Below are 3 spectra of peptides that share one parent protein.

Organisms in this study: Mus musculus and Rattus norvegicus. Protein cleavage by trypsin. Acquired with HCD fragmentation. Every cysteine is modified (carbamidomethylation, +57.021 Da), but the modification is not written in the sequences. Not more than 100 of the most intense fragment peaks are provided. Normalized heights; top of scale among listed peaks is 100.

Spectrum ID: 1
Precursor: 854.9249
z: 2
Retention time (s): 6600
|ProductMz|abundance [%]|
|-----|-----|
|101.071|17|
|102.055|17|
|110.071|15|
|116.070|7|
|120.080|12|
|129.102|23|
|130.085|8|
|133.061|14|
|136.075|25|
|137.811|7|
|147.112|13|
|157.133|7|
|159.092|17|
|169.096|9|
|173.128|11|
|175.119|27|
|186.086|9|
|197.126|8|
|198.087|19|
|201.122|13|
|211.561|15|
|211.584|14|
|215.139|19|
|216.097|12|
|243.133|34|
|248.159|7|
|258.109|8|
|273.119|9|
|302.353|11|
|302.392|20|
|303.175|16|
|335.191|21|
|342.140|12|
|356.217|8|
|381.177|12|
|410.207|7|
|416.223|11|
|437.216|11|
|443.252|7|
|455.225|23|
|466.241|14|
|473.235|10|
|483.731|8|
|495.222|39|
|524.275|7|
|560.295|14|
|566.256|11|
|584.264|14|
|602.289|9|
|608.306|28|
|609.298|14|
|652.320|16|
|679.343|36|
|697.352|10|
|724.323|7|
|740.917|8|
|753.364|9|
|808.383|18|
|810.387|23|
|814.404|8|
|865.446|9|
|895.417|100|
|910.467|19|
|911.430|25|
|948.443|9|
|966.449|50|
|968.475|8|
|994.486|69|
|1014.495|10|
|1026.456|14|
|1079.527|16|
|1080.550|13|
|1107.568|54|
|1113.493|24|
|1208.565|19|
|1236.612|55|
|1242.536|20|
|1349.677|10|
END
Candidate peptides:
* GSAGSLELVSEALCSTK | 99%
Fragment ions: 102.055 = Imm-E, 129.102 = y1-H2O+, 130.085 = y1-NH3+, 147.112 = y1+, 173.128 = int(SL-CO), 198.087 = b3-H2O+, 201.122 = int(SL), 215.139 = int(LE-CO), 216.097 = b3+, 243.133 = int(LE), 248.159 = y2+, 273.119 = b4+, 335.191 = y3+, 342.140 = b5-H2O+, 356.217 = int(LEL), 443.252 = int(SLEL), 455.225 = b6-H2O+, 473.235 = b6+, 495.222 = y4+, 584.264 = b7-H2O+, 608.306 = y5+, 609.298 = y5+ iso1, 679.343 = y6+, 697.352 = b8-H2O+, 808.383 = y7+, 895.417 = y8+, 994.486 = y9+, 1107.568 = y10+, 1236.612 = y11+

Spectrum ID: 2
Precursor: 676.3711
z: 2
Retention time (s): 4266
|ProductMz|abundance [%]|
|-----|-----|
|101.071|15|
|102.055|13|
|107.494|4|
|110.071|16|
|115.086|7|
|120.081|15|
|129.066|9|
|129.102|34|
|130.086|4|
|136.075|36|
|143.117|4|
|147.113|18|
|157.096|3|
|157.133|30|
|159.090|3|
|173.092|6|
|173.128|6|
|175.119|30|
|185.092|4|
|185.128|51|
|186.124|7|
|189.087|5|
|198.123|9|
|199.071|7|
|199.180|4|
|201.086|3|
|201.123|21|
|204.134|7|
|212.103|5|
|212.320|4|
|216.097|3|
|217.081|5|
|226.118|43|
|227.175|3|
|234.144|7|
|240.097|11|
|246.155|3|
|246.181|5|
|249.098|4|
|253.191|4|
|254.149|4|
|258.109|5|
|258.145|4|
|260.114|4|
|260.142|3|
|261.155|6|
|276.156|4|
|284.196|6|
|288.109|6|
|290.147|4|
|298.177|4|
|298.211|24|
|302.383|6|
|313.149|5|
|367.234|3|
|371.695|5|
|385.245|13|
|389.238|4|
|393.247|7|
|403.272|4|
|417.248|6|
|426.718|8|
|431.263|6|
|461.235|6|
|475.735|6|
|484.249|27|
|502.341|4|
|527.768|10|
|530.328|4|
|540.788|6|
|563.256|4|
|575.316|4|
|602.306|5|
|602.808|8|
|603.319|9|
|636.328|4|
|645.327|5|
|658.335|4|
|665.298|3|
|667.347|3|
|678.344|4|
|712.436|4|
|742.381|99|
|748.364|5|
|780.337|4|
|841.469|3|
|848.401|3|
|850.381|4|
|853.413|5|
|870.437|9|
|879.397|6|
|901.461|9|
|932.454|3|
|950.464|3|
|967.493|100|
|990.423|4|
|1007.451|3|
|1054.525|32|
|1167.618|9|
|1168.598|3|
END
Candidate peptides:
* ALLSPQPGNALDR | 99%
Fragment ions: 101.071 = Imm-Q, 157.096 = int(SP-CO), 157.133 = a2+, 173.128 = int(LS-CO), 175.119 = y1+, 185.092 = int(SP), 185.128 = b2+, 198.123 = int(PQ-CO), 199.180 = int(LL-CO), 201.123 = int(LS), 226.118 = int(PQ), 227.175 = int(LL), 290.147 = y2+, 298.177 = int(LSP), 298.211 = b3+, 313.149 = int(SPQ), 367.234 = b4-H2O+, 371.695 = y7++, 385.245 = b4+, 426.718 = y8-H2O++, 475.735 = y9-NH3++, 484.249 = y9++, 527.768 = y10++, 645.327 = y6+, 742.381 = y7+, 853.413 = y8-NH3+, 870.437 = y8+, 950.464 = y9-NH3+, 967.493 = y9+, 1054.525 = y10+, 1167.618 = y11+

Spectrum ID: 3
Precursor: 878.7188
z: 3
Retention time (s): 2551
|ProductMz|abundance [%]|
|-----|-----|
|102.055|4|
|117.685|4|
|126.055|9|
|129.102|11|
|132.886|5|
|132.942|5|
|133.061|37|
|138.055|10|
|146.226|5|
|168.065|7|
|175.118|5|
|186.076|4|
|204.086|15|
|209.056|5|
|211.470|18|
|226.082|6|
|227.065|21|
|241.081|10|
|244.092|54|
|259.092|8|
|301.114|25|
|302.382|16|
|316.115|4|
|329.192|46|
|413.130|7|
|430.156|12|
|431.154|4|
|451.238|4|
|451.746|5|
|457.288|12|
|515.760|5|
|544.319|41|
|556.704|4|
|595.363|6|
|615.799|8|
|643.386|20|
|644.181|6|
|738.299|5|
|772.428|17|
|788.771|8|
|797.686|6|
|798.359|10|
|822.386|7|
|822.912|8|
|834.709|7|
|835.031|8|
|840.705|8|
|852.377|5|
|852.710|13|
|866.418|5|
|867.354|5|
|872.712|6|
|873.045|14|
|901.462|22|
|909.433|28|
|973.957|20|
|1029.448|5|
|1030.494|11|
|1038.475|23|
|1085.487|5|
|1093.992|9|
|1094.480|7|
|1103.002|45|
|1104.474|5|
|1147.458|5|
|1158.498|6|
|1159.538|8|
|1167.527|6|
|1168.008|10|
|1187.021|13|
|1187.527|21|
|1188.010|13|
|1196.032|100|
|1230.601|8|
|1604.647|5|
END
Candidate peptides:
* DQGEEEESSRQEAEEEEVSKPGR | 99%
Fragment ions: 102.055 = Imm-E, 175.118 = y1+, 226.082 = b2-H2O+, 227.065 = b2-NH3+, 241.081 = int(EE-H2O), 244.092 = b2+, 259.092 = int(EE), 301.114 = b3+, 316.115 = int(GEE), 329.192 = y3+, 413.130 = b4-NH3+, 430.156 = b4+, 431.154 = b4+ iso1, 451.238 = y8++, 457.288 = y4+, 515.760 = y9++, 544.319 = y5+, 615.799 = y11++, 643.386 = y6+, 738.299 = b13++, 772.428 = y7+, 797.686 = y21+++, 822.386 = y14++, 867.354 = b15++, 872.712 = p-H2O+++, 873.045 = p-NH3+++, 901.462 = y8+, 909.433 = y16++, 973.957 = y17++, 1038.475 = y18++, 1093.992 = y19-H2O++, 1094.480 = y19-NH3++, 1103.002 = y19++, 1147.458 = b10+, 1158.498 = y20-H2O++, 1159.538 = y10+, 1167.527 = y20++, 1187.021 = y21-H2O++, 1187.527 = y21-NH3++, 1188.010 = y21-NH3++ iso1, 1196.032 = y21++, 1230.601 = y11+, 1604.647 = b14+

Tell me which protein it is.
ATP-binding cassette sub-family A member 7 (Abca7, Q91V24, Mus musculus).